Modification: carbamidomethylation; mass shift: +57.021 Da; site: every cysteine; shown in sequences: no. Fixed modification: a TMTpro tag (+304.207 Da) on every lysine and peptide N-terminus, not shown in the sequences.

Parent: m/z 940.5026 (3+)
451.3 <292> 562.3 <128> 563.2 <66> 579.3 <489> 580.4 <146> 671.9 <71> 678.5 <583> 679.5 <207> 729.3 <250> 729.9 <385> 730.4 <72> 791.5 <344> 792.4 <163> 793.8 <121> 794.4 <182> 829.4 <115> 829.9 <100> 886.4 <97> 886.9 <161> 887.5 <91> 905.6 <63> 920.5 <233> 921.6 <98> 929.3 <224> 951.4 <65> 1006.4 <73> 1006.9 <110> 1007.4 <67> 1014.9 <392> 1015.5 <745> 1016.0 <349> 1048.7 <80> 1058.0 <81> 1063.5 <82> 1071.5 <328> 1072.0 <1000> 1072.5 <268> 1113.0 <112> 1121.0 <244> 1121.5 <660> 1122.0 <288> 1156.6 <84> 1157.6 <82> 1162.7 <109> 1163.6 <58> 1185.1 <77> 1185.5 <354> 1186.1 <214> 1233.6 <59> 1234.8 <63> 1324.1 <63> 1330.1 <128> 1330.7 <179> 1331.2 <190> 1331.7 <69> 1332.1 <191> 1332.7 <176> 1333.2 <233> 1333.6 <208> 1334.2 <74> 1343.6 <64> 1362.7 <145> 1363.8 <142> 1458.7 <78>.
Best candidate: RNPEVNAAWDEANQEIVQK 0.99
Mass error: +0.0 ppm; Share of listed intensity explained: 56%; Bonds covered: 11 of 18; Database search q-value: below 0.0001; From protein: Dihydrolipoamide acetyltransferase component of pyruvate dehydrogenase complex (KY5_4135, A0A291QCG1); Observed mass: 2818.486 Da
Annotated peaks:
451.3 → y1+
579.3 → y2+
678.5 → y3+
791.5 → y4+
920.5 → y5+
1048.7 → y6+
1162.7 → y7+
1233.6 → y8+
1362.7 → y9+
1156.6 → b8+
671.9 → b9++
729.9 → b10++
793.8 → b11++
829.4 → b12++
886.9 → b13++
1015.5 → b15++
1072.0 → b16++
1121.5 → b17++
1185.5 → b18++
562.3 → y2-NH3+
951.4 → y14-H2O++
580.4 → y2+ iso1
679.5 → y3+ iso1
792.4 → y4+ iso1
921.6 → y5+ iso1
1163.6 → y7+ iso1
1363.8 → y9+ iso1

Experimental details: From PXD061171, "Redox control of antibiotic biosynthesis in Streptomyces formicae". The sample was taken from Streptomyces formicae. The sample: material: whole-cell biomass; medium: SFM agar; time: 5 days growth. Proteins were proteolysed with trypsin. Data were collected with CID fragmentation on Orbitrap Eclipse. MS2 resolution: low (0.5 m/z tolerance).